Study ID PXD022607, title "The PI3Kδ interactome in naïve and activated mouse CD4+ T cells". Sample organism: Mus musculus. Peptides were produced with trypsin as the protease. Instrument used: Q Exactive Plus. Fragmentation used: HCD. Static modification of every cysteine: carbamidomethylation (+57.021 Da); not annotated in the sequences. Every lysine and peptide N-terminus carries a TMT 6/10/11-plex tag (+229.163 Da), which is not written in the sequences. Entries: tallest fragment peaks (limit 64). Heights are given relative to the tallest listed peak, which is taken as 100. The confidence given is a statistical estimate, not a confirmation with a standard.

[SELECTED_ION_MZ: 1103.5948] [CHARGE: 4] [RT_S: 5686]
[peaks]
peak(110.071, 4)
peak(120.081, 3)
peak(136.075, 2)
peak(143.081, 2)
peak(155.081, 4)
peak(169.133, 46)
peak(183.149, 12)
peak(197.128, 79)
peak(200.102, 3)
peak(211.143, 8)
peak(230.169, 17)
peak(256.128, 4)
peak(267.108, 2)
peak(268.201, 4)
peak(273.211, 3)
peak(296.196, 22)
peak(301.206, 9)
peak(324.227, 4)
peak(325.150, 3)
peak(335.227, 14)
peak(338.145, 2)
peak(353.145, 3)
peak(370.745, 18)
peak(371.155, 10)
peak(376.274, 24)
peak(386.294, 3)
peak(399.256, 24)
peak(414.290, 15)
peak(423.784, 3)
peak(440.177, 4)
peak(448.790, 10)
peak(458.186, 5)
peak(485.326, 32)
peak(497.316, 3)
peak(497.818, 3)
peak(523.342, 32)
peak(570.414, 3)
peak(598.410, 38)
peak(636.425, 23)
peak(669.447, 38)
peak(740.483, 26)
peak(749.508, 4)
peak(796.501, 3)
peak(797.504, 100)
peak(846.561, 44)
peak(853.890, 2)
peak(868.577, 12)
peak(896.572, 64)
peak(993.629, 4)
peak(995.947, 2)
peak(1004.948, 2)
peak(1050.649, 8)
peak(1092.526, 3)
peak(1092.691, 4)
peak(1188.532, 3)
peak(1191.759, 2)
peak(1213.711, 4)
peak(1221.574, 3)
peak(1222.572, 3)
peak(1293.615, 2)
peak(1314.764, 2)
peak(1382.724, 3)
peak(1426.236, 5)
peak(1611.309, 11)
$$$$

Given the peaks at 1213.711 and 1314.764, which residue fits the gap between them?
The observed gap, 101.053, agrees with the residue mass of threonine (T), 101.048.

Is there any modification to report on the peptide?
No, nothing to report.

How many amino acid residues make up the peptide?
It contains 38 residues.

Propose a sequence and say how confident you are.
AIAIAAGVPVVPGTDSPISSLHEAHEFSNTYGFPIIFK
Reliability: high, 99%

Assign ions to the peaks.
- immonium H, 110.071
- immonium F, 120.081
- immonium Y, 136.075
- int. AA, 143.081
- int. PG, 155.081
- int. VP-CO, 169.133
- int. PI-CO, 183.149
- int. VP, 197.128
- int. AAG, 200.102
- int. PI, 211.143
- cleaved tag, 230.169
- int. PGT, 256.128
- int. HE, 267.108
- a1, 273.211
- int. VPV, 296.196
- b1, 301.206
- int. PII, 324.227
- int. HEA, 338.145
- int. PGTD, 371.155
- y1, 376.274
- a2, 386.294
- b2, 414.290
- y5++, 423.784
- int. PGTDS, 458.186
- b3, 485.326
- y6++, 497.316
- y6++ M+1, 497.818
- y2, 523.342
- a4, 570.414
- b4, 598.410
- y3, 636.425
- b5, 669.447
- b6, 740.483
- y4, 749.508
- b7, 797.504
- y5, 846.561
- a8, 868.577
- b8, 896.572
- b9, 993.629
- y7, 1050.649
- b10, 1092.691
- b11, 1191.759
- y8, 1213.711
- y9, 1314.764

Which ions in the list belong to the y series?
y1, y2, y3, y4, y5, y6, y7, y8 and y9.